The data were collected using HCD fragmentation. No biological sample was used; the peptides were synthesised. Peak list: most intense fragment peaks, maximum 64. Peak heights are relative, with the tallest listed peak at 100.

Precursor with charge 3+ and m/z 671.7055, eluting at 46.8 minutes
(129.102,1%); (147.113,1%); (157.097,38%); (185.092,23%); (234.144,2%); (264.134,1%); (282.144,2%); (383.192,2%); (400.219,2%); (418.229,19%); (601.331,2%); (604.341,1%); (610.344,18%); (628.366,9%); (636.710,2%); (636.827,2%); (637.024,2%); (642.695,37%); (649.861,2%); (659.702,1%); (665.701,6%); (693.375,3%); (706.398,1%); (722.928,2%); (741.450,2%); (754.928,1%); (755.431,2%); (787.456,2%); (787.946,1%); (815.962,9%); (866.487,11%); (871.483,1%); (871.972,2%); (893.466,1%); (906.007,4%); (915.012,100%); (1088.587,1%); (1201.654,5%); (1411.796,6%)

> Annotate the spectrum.
147.113 (y1); 234.144 (y2); 418.229 (y4); 628.366 (y6); 741.450 (y7); 722.928 (y13++); 787.456 (y14++); 815.962 (y15++); 866.487 (y16++); 915.012 (y17++); 610.344 (y17+++); 642.695 (y18+++); 185.092 (b2); 282.144 (b3); 383.192 (b4); 636.827 (b12++); 693.375 (b13++); 129.102 (y1-H2O); 400.219 (y4-H2O); 906.007 (y17-H2O++); 264.134 (b3-H2O); 157.097 (a2); 665.701 (parent-H2O+++)

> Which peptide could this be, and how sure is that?
SPPTGESILRYALPIPSSK
Match confidence: 99%
Competing matches: nothing close